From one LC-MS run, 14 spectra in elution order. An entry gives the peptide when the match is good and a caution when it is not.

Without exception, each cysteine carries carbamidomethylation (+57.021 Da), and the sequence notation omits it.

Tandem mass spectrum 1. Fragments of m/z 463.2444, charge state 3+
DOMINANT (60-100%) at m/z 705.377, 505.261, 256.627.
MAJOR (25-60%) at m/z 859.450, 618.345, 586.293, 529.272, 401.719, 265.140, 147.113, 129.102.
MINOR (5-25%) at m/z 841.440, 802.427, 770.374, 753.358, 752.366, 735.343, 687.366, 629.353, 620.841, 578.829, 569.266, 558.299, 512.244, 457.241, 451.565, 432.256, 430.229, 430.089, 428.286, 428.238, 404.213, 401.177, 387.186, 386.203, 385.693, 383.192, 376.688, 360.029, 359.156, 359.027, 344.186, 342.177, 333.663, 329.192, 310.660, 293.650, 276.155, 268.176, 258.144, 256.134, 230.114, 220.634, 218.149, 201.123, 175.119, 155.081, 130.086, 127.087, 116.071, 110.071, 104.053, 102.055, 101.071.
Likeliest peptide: KREN[Deamidated]GPSITQEK
Probability: 0.90
Lower-ranked matches: none found
Modified residues: deamidation on N4 | Molecular formula: C57H98N18O22 | Mass error: +0.8 ppm | Cleavages seen: 8 of 11 | Protein's organism: Homo sapiens | Observed mass: 1386.711 Da
Fragment assignments:
m/z 101.071: imm(Q)
m/z 102.055: imm(E)
m/z 127.087: internal GP-CO
m/z 129.102: y1-H2O
m/z 130.086: y1-NH3
m/z 147.113: y1
m/z 155.081: internal GP
m/z 201.123: internal SI
m/z 230.114: internal TQ
m/z 256.134: b4-H2O²⁺
m/z 256.627: b4-NH3²⁺
m/z 258.144: y2-H2O
m/z 265.140: b4²⁺
m/z 268.176: b2-NH3
m/z 276.155: y2
m/z 293.650: b5²⁺
m/z 333.663: b6-NH3²⁺
m/z 342.177: b6²⁺
m/z 344.186: y6-H2O²⁺
m/z 359.156: internal TQE
m/z 376.688: b7-H2O²⁺
m/z 385.693: b7²⁺
m/z 386.203: y3-H2O
m/z 387.186: y3-NH3
m/z 401.177: internal REN[Deamidated]
m/z 401.719: y7²⁺
m/z 404.213: y3
m/z 430.229: y8²⁺
m/z 457.241: precursor-H2O³⁺
m/z 505.261: y4
m/z 512.244: b4-NH3
m/z 529.272: b4
m/z 558.299: a5
m/z 569.266: b5-NH3
m/z 586.293: b5
m/z 618.345: y5
m/z 687.366: y6-H2O
m/z 705.377: y6
m/z 752.366: b7-H2O
m/z 753.358: b7-NH3
m/z 770.374: b7
m/z 802.427: y7
m/z 841.440: y8-H2O
m/z 859.450: y8

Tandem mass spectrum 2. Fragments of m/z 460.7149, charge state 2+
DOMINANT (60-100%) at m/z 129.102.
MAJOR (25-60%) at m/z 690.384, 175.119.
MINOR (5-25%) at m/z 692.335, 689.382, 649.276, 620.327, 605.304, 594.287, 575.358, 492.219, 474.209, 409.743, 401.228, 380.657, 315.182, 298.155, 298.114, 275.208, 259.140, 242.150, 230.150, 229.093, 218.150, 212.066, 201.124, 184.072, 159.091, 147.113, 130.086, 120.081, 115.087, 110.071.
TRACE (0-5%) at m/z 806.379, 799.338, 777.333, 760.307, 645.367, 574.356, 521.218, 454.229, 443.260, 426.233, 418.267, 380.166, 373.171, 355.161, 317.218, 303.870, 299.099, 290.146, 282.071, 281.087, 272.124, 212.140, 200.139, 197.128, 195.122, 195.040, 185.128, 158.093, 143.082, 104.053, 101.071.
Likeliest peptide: NNSLW[Oxidation]DR
Probability: 0.90
Lower-ranked matches: none found
Modified residues: oxidation on W5 | Molecular formula: C38H57N13O14 | Mass error: +0.5 ppm | Cleavages seen: 6 of 6 | Protein's organism: Homo sapiens | Observed mass: 919.415 Da
Fragment assignments:
m/z 158.093: y1-NH3
m/z 159.091: imm(W)
m/z 175.119: y1
m/z 212.066: b2-NH3
m/z 229.093: b2
m/z 290.146: y2
m/z 298.114: b3-H2O
m/z 299.099: b3-NH3
m/z 474.209: y3-H2O
m/z 492.219: y3
m/z 605.304: y4
m/z 692.335: y5
m/z 806.379: y6

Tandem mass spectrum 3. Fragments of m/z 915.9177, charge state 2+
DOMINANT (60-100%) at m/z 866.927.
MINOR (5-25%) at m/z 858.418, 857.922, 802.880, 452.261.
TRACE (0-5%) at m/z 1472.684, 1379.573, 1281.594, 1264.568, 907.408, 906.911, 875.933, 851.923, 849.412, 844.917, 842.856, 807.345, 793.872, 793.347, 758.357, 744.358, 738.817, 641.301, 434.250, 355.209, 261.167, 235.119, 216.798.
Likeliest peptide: RS[Phospho]SNYRAYATEPHAK
Probability: 0.40
Lower-ranked matches: RSS[Phospho]NYRAYATEPHAK, probability 0.40; RSSNYRAYAT[Phospho]EPHAK, probability 0.05
Protein's organism: Homo sapiens | Observed mass: 1829.821 Da
Fragment assignments, taking the likeliest candidate:
m/z 235.119: internal PH
m/z 355.209: y3
m/z 434.250: y4-H2O
m/z 452.261: y4
m/z 641.301: b11-H3PO4²⁺
m/z 738.817: b12²⁺
m/z 758.357: b13-H3PO4²⁺
m/z 793.872: b14-H3PO4²⁺
m/z 807.345: b13²⁺
m/z 842.856: b14²⁺
m/z 866.927: precursor-H3PO4²⁺
m/z 906.911: precursor-H2O²⁺
m/z 907.408: precursor-NH3²⁺
m/z 1281.594: b11-H3PO4
m/z 1379.573: b11

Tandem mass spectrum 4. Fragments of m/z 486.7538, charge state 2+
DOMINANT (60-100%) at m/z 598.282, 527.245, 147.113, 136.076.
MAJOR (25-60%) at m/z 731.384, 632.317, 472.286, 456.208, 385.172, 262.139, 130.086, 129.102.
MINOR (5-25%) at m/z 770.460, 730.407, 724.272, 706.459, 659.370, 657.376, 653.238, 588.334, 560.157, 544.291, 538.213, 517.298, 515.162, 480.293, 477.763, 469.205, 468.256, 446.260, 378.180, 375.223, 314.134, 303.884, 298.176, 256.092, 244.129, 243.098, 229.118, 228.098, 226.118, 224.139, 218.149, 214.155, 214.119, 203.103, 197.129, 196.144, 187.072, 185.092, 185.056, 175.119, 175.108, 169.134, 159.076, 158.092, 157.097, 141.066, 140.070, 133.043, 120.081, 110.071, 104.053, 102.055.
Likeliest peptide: SPELQAEAK
Probability: 0.45
Lower-ranked matches: SPEAATP[Oxidation]VGK, probability 0.15
Observed mass: 971.493 Da
Fragment assignments, taking the likeliest candidate:
m/z 102.055: imm(E)
m/z 129.102: y1-H2O
m/z 130.086: y1-NH3
m/z 147.113: y1
m/z 157.097: a2
m/z 185.092: b2
m/z 218.149: y2
m/z 314.134: b3
m/z 659.370: y6

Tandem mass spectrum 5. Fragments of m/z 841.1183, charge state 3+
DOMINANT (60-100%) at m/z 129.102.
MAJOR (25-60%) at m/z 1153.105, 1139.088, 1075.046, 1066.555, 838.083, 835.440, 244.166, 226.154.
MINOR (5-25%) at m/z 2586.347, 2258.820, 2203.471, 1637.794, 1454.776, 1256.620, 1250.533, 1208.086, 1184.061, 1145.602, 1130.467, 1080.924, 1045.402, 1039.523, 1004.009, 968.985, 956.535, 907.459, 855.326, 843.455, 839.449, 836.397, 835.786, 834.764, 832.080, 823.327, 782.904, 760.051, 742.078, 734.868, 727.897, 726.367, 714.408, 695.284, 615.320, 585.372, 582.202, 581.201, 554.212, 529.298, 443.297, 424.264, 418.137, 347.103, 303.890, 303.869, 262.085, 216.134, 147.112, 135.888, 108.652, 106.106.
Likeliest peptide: SKGEGRPPEKPSSNLLEEAAAKPK at M+1
Probability: 0.99
Lower-ranked matches: none found
Modified residues: none | Molecular formula: C108H182N32O37 | Cleavages seen: 13 of 23 | Protein's organism: Homo sapiens | Observed mass: 2520.333 Da (M+1 peak)
Fragment assignments:
m/z 129.102: y1-H2O
m/z 147.112: y1
m/z 216.134: b2
m/z 226.154: y2-H2O
m/z 244.166: y2
m/z 443.297: y4
m/z 585.372: y6
m/z 615.320: b6
m/z 714.408: y7
m/z 726.367: b14²⁺
m/z 727.897: y14²⁺
m/z 782.904: b15²⁺
m/z 839.449: b16²⁺
m/z 843.455: y8
m/z 956.535: y9
m/z 1004.009: b19²⁺
m/z 1039.523: b20²⁺
m/z 1066.555: b10
m/z 1075.046: b21²⁺
m/z 1139.088: b22²⁺
m/z 1145.602: b11-H2O
m/z 1153.105: y22²⁺
m/z 1454.776: y14

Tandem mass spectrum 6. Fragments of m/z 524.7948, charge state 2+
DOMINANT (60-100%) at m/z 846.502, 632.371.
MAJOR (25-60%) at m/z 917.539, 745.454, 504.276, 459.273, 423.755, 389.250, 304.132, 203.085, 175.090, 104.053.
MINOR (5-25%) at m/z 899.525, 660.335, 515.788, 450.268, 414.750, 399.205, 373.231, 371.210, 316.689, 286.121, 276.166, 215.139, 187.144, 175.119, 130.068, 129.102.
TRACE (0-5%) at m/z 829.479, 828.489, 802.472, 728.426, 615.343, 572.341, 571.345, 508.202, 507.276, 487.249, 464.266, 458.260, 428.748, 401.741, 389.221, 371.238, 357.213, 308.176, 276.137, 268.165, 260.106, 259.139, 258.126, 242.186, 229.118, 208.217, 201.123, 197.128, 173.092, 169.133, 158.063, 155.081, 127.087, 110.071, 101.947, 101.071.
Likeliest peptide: MATLKDITR
Probability: 0.99
Lower-ranked matches: none found
Modified residues: none | Molecular formula: C44H81N13O14S | Mass error: +0.4 ppm | Cleavages seen: 8 of 8 | Protein's organism: Homo sapiens | Observed mass: 1047.575 Da
Fragment assignments:
m/z 104.053: imm(M)
m/z 155.081: internal AT-H2O
m/z 173.092: internal AT
m/z 175.090: a2
m/z 175.119: y1
m/z 187.144: internal TL-CO
m/z 197.128: internal TL-H2O
m/z 201.123: internal DI-CO
m/z 203.085: b2
m/z 215.139: internal TL
m/z 229.118: internal DI
m/z 242.186: internal LK
m/z 259.139: y2-NH3
m/z 276.137: a3
m/z 276.166: y2
m/z 286.121: b3-H2O
m/z 304.132: b3
m/z 308.176: y5-NH3²⁺
m/z 316.689: y5²⁺
m/z 357.213: internal LKD
m/z 371.238: y3-H2O
m/z 373.231: y6²⁺
m/z 389.250: y3
m/z 399.205: b4-H2O
m/z 414.750: y7-H2O²⁺
m/z 423.755: y7²⁺
m/z 450.268: y8-H2O²⁺
m/z 458.260: internal TLKD
m/z 459.273: y8²⁺
m/z 487.249: y4-NH3
m/z 504.276: y4
m/z 515.788: precursor-H2O²⁺
m/z 615.343: y5-NH3
m/z 632.371: y5
m/z 660.335: b6
m/z 728.426: y6-NH3
m/z 745.454: y6
m/z 828.489: y7-H2O
m/z 829.479: y7-NH3
m/z 846.502: y7
m/z 899.525: y8-H2O
m/z 917.539: y8

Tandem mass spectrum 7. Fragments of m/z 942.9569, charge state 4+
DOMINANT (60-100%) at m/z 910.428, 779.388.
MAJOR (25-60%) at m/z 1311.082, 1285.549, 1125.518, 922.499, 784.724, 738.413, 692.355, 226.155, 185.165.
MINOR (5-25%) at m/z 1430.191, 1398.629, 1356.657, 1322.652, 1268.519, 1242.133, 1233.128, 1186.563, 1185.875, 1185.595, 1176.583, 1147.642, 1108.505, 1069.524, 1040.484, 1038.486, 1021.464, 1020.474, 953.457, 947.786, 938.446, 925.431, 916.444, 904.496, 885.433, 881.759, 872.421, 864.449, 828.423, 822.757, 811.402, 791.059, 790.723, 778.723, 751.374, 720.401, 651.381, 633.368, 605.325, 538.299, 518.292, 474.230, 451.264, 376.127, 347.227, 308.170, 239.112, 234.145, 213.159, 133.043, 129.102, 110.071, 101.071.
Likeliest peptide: IVTHSLSPSPKPFTSSFHGSSSTICSQMSSSGNLSK at M+1
Probability: 0.99
Lower-ranked matches: none found
Modified residues: only the fixed ones | Molecular formula: C160H255N45O56S2 | Cleavages seen: 18 of 35 | Protein's organism: Homo sapiens | Observed mass: 3767.798 Da (M+1 peak)
Fragment assignments:
m/z 101.071: imm(Q)
m/z 110.071: imm(H)
m/z 129.102: y1-H2O
m/z 133.043: imm(C(cam))
m/z 185.165: a2
m/z 213.159: b2
m/z 226.155: internal PK
m/z 234.145: y2
m/z 239.112: internal TH
m/z 347.227: y3
m/z 376.127: internal CSQ
m/z 451.264: b4
m/z 518.292: y5
m/z 538.299: b5
m/z 605.325: y6
m/z 633.368: b6-H2O
m/z 651.381: b6
m/z 692.355: y7
m/z 720.401: b7-H2O
m/z 738.413: b7
m/z 779.388: y8
m/z 790.723: b23³⁺
m/z 791.059: b23³⁺ iso1
m/z 828.423: b24³⁺
m/z 881.759: b25³⁺
m/z 904.496: b9-H2O
m/z 910.428: y9
m/z 922.499: b9
m/z 938.446: precursor-NH3⁴⁺
m/z 953.457: b27³⁺
m/z 1020.474: y10-H2O
m/z 1021.464: y10-NH3
m/z 1038.486: y10
m/z 1108.505: y11-NH3
m/z 1125.518: y11
m/z 1147.642: b11
m/z 1176.583: b23-H2O²⁺
m/z 1185.595: b23²⁺
m/z 1185.875: y34³⁺
m/z 1233.128: b24-H2O²⁺
m/z 1242.133: b24²⁺
m/z 1268.519: y12-NH3
m/z 1285.549: y12
m/z 1311.082: y25²⁺
m/z 1356.657: b26-H2O²⁺
m/z 1398.629: y13

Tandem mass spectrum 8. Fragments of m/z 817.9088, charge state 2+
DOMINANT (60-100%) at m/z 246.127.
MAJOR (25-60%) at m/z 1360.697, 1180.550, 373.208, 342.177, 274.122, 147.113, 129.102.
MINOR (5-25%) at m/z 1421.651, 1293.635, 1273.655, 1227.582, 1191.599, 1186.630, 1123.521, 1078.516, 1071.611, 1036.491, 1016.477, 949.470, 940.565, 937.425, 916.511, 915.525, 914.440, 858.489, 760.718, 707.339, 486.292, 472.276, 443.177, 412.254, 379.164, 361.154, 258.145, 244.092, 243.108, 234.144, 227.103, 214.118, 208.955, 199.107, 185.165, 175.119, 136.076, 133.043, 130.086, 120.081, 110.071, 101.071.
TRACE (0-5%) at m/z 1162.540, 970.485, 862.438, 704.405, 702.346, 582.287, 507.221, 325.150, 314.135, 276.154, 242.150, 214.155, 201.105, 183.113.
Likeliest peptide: CISSDGVGGTTLLPEK at M+1
Probability: 0.99
Lower-ranked matches: none found
Modified residues: only the fixed ones | Molecular formula: C68H116N18O26S | Cleavages seen: 9 of 15 | Protein's organism: Homo sapiens | Observed mass: 1633.803 Da (M+1 peak)
Fragment assignments:
m/z 129.102: y1-H2O
m/z 130.086: y1-NH3
m/z 133.043: a1
m/z 147.113: y1
m/z 199.107: internal PE-CO
m/z 214.118: internal GVG
m/z 227.103: internal PE
m/z 246.127: a2
m/z 258.145: y2-H2O
m/z 274.122: b2
m/z 276.154: y2
m/z 361.154: b3
m/z 373.208: y3
m/z 486.292: y4
m/z 858.489: y8
m/z 1071.611: y11
m/z 1186.630: y12
m/z 1273.655: y13
m/z 1360.697: y14

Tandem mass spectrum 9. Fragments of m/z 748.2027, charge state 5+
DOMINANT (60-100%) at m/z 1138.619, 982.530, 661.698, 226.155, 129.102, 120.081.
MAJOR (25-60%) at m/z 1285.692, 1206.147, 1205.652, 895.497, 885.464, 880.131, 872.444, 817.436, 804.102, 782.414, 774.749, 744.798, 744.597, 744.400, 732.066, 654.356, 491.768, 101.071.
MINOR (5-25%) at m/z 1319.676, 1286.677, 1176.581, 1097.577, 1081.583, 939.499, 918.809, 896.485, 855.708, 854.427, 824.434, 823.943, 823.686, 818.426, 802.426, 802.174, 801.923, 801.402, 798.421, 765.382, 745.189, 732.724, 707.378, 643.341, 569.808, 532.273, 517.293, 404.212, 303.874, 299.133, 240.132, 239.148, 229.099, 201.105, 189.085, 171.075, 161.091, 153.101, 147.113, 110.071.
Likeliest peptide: STQKSPATAPKPMPPRPPLPNQQFGVSLQHLQEK at M+2
Probability: 0.98
Lower-ranked matches: none found
Modified residues: none | Molecular formula: C166H268N48O48S | Cleavages seen: 19 of 33 | Protein's organism: Homo sapiens | Observed mass: 3735.977 Da (M+2 peak)
Fragment assignments:
m/z 101.071: imm(Q)
m/z 110.071: imm(H)
m/z 120.081: imm(F)
m/z 129.102: y1-H2O
m/z 147.113: y1
m/z 161.091: a2
m/z 171.075: b2-H2O
m/z 189.085: b2
m/z 201.105: internal PM-CO
m/z 226.155: internal PK
m/z 229.099: internal PM
m/z 299.133: b3-H2O
m/z 404.212: y3
m/z 491.768: y8²⁺
m/z 517.293: y4
m/z 532.273: b5
m/z 569.808: y10²⁺
m/z 643.341: y11²⁺
m/z 654.356: y5
m/z 661.698: b19³⁺
m/z 707.378: y12²⁺
m/z 732.066: b21³⁺
m/z 744.400: precursor-NH3⁵⁺
m/z 744.597: precursor-NH3⁵⁺ iso1
m/z 744.798: precursor-NH3⁵⁺ iso2
m/z 765.382: y6-NH3
m/z 774.749: b22³⁺
m/z 782.414: y6
m/z 801.402: b8
m/z 804.102: y21³⁺
m/z 817.436: b23³⁺
m/z 854.427: b9-H2O
m/z 872.444: b9
m/z 880.131: y23³⁺
m/z 885.464: b25³⁺
m/z 895.497: y7
m/z 982.530: y8
m/z 1081.583: y9
m/z 1097.577: b11
m/z 1138.619: y10
m/z 1205.652: y21²⁺
m/z 1206.147: y21²⁺ iso1
m/z 1285.692: y11

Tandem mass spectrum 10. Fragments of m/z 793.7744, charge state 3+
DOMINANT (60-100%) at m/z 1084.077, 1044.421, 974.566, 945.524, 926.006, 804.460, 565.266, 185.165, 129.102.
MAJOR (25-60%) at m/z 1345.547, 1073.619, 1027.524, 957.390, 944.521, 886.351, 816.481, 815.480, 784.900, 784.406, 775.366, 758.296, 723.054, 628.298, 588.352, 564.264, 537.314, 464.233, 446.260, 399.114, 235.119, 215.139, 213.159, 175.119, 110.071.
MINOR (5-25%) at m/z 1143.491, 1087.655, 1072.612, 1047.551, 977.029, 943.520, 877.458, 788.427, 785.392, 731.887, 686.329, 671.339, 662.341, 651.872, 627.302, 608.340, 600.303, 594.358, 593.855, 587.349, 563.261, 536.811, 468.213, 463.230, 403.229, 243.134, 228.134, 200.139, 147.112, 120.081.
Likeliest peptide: LVGGTTPGKGGQ[Deamidated]THLGLPVFNTVK
Probability: 0.80
Lower-ranked matches: none found
Observed mass: 2378.301 Da
Fragment assignments:
m/z 110.071: imm(H)
m/z 120.081: imm(F)
m/z 129.102: y1-H2O
m/z 147.112: y1
m/z 185.165: a2
m/z 213.159: b2
m/z 608.340: y5
m/z 723.054: y22³⁺
m/z 731.887: b16²⁺
m/z 788.427: b17²⁺
m/z 804.460: y7
m/z 926.006: y18²⁺
m/z 974.566: y9
m/z 1084.077: y22²⁺
m/z 1087.655: y10

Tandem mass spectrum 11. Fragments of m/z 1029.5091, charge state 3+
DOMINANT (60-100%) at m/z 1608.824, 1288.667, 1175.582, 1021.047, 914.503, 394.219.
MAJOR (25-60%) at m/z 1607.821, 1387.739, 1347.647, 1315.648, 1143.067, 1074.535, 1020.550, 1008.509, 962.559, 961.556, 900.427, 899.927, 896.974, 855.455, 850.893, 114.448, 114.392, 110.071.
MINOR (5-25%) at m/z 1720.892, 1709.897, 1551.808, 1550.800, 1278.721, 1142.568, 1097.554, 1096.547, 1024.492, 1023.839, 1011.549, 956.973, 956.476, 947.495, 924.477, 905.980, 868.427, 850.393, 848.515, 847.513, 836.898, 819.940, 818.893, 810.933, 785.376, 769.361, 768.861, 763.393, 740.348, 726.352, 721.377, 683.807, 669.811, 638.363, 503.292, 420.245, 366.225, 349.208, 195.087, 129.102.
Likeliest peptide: KAGHPFM[Oxidation]W[Oxidation]NQHLGYVLTCPSNLGTGLR
Probability: 0.35
Lower-ranked matches: none found
Observed mass: 3085.505 Da
Fragment assignments:
m/z 110.071: imm(H)
m/z 195.087: internal GH
m/z 366.225: a4
m/z 394.219: b4
m/z 503.292: y5
m/z 683.807: b11²⁺
m/z 721.377: b7-CH4SO
m/z 740.348: b12²⁺
m/z 768.861: b13²⁺
m/z 769.361: b13²⁺ iso1
m/z 785.376: b7
m/z 850.393: b14²⁺
m/z 850.893: b14²⁺ iso1
m/z 899.927: b15²⁺
m/z 900.427: b15²⁺ iso1
m/z 914.503: y9
m/z 956.476: b16²⁺
m/z 956.973: b16²⁺ iso1
m/z 1023.839: precursor-NH3³⁺
m/z 1074.535: y10
m/z 1142.568: y20-H2O²⁺
m/z 1143.067: y20-NH3²⁺
m/z 1175.582: y11
m/z 1288.667: y12
m/z 1387.739: y13
m/z 1550.800: y14
m/z 1551.808: y14 iso1
m/z 1607.821: y15
m/z 1608.824: y15 iso1
m/z 1720.892: y16

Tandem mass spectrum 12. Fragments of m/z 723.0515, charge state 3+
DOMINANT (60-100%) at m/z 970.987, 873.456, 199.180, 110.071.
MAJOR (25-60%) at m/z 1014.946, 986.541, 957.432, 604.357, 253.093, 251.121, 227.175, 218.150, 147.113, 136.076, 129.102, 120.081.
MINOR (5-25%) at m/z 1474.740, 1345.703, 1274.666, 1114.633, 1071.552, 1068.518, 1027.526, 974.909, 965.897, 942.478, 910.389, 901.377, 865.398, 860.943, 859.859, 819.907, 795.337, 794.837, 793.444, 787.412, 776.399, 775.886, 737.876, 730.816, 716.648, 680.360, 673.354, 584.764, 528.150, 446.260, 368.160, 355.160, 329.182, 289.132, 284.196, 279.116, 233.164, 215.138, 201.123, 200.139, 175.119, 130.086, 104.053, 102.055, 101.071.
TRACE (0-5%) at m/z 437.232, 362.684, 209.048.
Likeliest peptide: IIGYFVEACKLPGDKW[Oxidation]VR
Probability: 0.70
Lower-ranked matches: none found
Observed mass: 2166.133 Da
Fragment assignments:
m/z 102.055: imm(E)
m/z 120.081: imm(F)
m/z 136.076: imm(Y)
m/z 175.119: y1
m/z 199.180: a2
m/z 227.175: b2
m/z 284.196: b3
m/z 289.132: internal CK
m/z 368.160: internal GYF
m/z 437.232: y7²⁺
m/z 604.357: y4
m/z 673.354: y11²⁺
m/z 737.876: y12²⁺
m/z 776.399: y6
m/z 787.412: y13²⁺
m/z 860.943: y14²⁺
m/z 873.456: y7
m/z 942.478: y15²⁺
m/z 970.987: y16²⁺
m/z 986.541: y8
m/z 1027.526: y17²⁺
m/z 1114.633: y9
m/z 1274.666: y10
m/z 1345.703: y11
m/z 1474.740: y12

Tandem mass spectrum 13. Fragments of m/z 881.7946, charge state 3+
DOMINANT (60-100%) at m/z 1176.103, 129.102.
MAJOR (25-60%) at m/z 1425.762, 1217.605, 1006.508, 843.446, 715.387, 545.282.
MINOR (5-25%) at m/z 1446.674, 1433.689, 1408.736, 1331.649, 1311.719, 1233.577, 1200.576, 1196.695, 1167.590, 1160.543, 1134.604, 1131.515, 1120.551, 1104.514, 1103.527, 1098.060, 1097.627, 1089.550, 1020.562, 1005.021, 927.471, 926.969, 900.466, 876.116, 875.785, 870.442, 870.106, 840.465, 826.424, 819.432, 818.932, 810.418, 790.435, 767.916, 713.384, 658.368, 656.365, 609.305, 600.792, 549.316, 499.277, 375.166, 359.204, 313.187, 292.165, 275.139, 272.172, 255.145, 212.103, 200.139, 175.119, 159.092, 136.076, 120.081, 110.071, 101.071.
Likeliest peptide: YKGVWRPPLVDNPNYQGIWSPR at M+1
Probability: 0.99
Lower-ranked matches: none found
Modified residues: none | Molecular formula: C124H180N34O31 | Cleavages seen: 17 of 21 | Protein's organism: Homo sapiens | Observed mass: 2642.362 Da (M+1 peak)
Fragment assignments:
m/z 101.071: imm(Q)
m/z 136.076: imm(Y)
m/z 159.092: imm(W)
m/z 175.119: y1
m/z 212.103: internal NP
m/z 255.145: y2-NH3
m/z 272.172: y2
m/z 275.139: b2-NH3
m/z 292.165: b2
m/z 359.204: y3
m/z 375.166: internal PNY
m/z 499.277: internal GVWR
m/z 545.282: y4
m/z 549.316: b9²⁺
m/z 600.792: y10-NH3²⁺
m/z 609.305: y10²⁺
m/z 656.365: b11²⁺
m/z 658.368: y5
m/z 713.384: b12²⁺
m/z 715.387: y6
m/z 790.435: b6
m/z 810.418: b14-NH3²⁺
m/z 818.932: b14²⁺
m/z 819.432: b14²⁺ iso1
m/z 826.424: y7-NH3
m/z 843.446: y7
m/z 875.785: precursor-NH3³⁺
m/z 876.116: precursor-NH3³⁺ iso1
m/z 900.466: b15²⁺
m/z 926.969: y16²⁺
m/z 927.471: y16²⁺ iso1
m/z 1005.021: y17²⁺
m/z 1006.508: y8
m/z 1089.550: y18-NH3²⁺
m/z 1097.627: b9
m/z 1098.060: y18²⁺
m/z 1103.527: y9-NH3
m/z 1120.551: y9
m/z 1167.590: y20-NH3²⁺
m/z 1176.103: y20²⁺
m/z 1196.695: b10
m/z 1200.576: y10-NH3
m/z 1217.605: y10
m/z 1311.719: b11
m/z 1331.649: y11
m/z 1408.736: b12-NH3
m/z 1425.762: b12
m/z 1446.674: y12

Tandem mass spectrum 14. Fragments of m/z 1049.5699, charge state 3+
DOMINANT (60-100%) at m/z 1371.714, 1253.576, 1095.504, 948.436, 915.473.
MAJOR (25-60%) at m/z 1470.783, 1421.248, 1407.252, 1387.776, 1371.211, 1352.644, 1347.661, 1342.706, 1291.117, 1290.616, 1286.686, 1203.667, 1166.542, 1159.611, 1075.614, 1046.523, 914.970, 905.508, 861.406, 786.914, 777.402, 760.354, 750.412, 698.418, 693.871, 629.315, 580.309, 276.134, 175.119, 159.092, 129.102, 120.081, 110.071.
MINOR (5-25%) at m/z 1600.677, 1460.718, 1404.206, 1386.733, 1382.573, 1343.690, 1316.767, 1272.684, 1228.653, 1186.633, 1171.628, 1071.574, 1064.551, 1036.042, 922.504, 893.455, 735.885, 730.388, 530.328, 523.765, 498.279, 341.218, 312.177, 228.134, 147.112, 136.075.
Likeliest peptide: TREVLVSHLASYNTWALQGIEFVAAQLK at M+2
Probability: 0.90
Lower-ranked matches: none found
Modified residues: none | Molecular formula: C144H226N38O41 | Cleavages seen: 11 of 27 | Protein's organism: Homo sapiens | Observed mass: 3145.688 Da (M+2 peak)
Fragment assignments:
m/z 110.071: imm(H)
m/z 120.081: imm(F)
m/z 129.102: y1-H2O
m/z 136.075: imm(Y)
m/z 147.112: y1
m/z 159.092: imm(W)
m/z 530.328: y5
m/z 698.418: b6
m/z 735.885: b13²⁺
m/z 777.402: b14-H2O²⁺
m/z 905.508: y8
m/z 914.970: b16²⁺
m/z 915.473: b16²⁺ iso1
m/z 922.504: b8
m/z 1075.614: y10
m/z 1171.628: y21-H2O²⁺
m/z 1186.633: y11-NH3
m/z 1203.667: y11
m/z 1316.767: y12
m/z 1343.690: b24²⁺
m/z 1371.211: y25-NH3²⁺
m/z 1371.714: y25-NH3²⁺ iso1
m/z 1387.776: y13
m/z 1470.783: b13

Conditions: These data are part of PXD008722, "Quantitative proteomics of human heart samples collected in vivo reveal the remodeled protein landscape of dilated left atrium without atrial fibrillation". Biological source: Homo sapiens. Digestion was done with trypsin. The spectra come from Q Exactive, and fragmentation was by HCD.